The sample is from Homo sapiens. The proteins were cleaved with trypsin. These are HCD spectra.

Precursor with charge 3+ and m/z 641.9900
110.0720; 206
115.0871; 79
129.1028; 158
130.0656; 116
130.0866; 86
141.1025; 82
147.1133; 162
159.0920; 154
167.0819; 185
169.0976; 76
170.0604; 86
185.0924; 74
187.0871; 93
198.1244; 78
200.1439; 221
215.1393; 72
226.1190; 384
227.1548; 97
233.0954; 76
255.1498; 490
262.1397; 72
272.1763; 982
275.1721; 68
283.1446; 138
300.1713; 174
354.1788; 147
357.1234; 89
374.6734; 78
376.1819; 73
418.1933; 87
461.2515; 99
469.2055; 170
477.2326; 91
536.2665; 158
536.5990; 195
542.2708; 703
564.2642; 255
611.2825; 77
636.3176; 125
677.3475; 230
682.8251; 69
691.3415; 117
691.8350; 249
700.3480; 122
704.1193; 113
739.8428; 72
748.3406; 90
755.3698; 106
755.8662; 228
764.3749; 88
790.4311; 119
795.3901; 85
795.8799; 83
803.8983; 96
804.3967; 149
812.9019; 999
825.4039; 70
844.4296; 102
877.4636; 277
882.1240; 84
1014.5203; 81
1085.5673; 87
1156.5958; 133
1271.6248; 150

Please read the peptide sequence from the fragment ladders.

The precursor ion (m/z 641.9900, charge 3+) has a neutral mass of 1922.948 Da.

y series from the C-terminal end, starting value H2O + H+ (19.018):
y1 147.1133: +128.0955 = K
y2 262.1397: +115.0264 = D
y3 376.1819: +114.0422 = N
y4 477.2326: +101.0507 = T
y5 564.2642: +87.0316 = S
y6 677.3475: +113.0833 = L/I
y7 790.4311: +113.0836 = L/I
y8 877.4636: +87.0325 = S
y9 1014.5203: +137.0567 = H
y10 1085.5673: +71.0470 = A
y11 1156.5958: +71.0285 = A
y12 1271.6248: +115.0290 = a mass that would fit D
Subtracting the last y ion from MH+: 652.33 = residues not identified by this step

From these steps alone: <652.33><115.0290>AAHSLLSTNDK. Read L as L or I.

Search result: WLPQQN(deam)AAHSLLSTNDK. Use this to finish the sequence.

Gap 652.33 -> WLPQQ (652.333)
Gap 115.0290 -> N(deam) (115.027)
Its calculated mass is 1922.949 Da, and the precursor gives 1922.948.

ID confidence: confident
Fragment annotation:
ion	m/z
H immonium	110.0720
y1-H2O	129.1028
y1-NH3	130.0866
y1	147.1133
W immonium	159.0920
internal PQ-CO	198.1244
internal PQ	226.1190
y2	262.1397
a2	272.1763
b2	300.1713
internal PQQ	354.1788
y3	376.1819
internal PQQN(deam)	469.2055
y4	477.2326
y15 3+	542.2708
y5	564.2642
internal PQQN(deam)AA	611.2825
y12 2+	636.3176
y6	677.3475
y13-H2O 2+	691.3415
y13-NH3 2+	691.8350
y13 2+	700.3480
y14-H2O 2+	755.3698
y14-NH3 2+	755.8662
y14 2+	764.3749
y7	790.4311
y15-H2O 2+	803.8983
y15-H2O 2+ M+1	804.3967
y15 2+	812.9019
y8	877.4636
y9	1014.5203
y10	1085.5673
y11	1156.5958
y12	1271.6248